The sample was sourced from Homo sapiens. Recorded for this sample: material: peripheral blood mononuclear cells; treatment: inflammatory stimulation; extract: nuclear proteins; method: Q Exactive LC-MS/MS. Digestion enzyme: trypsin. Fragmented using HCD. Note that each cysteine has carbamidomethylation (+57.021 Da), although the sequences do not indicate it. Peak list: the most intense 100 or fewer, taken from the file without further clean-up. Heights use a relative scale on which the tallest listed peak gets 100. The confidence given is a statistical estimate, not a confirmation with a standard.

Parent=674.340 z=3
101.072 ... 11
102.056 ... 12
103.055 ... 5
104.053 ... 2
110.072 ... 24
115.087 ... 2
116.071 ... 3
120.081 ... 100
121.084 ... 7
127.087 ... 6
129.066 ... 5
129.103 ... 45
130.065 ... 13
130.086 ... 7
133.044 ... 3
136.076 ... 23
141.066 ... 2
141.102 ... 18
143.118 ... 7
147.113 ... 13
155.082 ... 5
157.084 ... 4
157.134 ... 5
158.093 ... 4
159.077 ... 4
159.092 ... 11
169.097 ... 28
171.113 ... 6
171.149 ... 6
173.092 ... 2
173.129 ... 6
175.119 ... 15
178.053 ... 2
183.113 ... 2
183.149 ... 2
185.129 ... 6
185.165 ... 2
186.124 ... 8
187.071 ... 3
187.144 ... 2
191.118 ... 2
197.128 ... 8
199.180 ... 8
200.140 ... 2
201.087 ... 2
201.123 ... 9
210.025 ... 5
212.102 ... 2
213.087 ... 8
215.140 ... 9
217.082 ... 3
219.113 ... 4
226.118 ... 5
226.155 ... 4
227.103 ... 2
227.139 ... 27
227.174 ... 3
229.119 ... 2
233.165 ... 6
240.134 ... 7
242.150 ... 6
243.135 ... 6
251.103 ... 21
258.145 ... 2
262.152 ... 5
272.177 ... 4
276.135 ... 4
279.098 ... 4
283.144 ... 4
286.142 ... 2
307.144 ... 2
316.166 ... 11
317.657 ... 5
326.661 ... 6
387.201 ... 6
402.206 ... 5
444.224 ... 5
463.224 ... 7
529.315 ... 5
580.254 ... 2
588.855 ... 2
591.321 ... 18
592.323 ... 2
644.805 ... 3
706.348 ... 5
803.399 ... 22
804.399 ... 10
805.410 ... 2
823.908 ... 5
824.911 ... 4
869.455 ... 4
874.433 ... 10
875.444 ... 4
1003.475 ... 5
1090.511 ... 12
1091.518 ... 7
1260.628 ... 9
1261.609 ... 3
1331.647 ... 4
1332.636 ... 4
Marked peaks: {"147.113": "y1 +K", "591.321": "y6", "706.348": "y7 +D", "803.399": "y8 +P", "402.206": "y8++", "874.433": "y9 +A", "1003.475": "y10 +E", "1090.511": "y11 +S", "1260.628": "y13 +GL", "1331.647": "y14 +A", "823.908": "y17++ +PAF", "129.103": "y1-H2O", "130.086": "y1-NH3", "200.140": "a2", "240.134": "internal GLS-H2O", "242.150": "internal AGL", "258.145": "internal GLS", "276.135": "internal FAG", "316.166": "internal FPA", "387.201": "internal PAFA", "444.224": "internal PAFAG", "102.056": "Imm-E", "120.081": "Imm-F", "121.084": "Imm-F M+1", "592.323": "y6 M+1", "804.399": "y8 M+1", "875.444": "y9 M+1", "1091.518": "y11 M+1"}
Best match: (+43.01)-ALFPAFAGLSEAPDGGSSRK
Probability correct: 99%
Elemental formula: C89H137N25O29 | Theoretical neutral mass: 2020.0014 Da | Explained intensity: 43% | Backbone bonds with an ion: 10 of 19 | Measured neutral mass: 2019.998 Da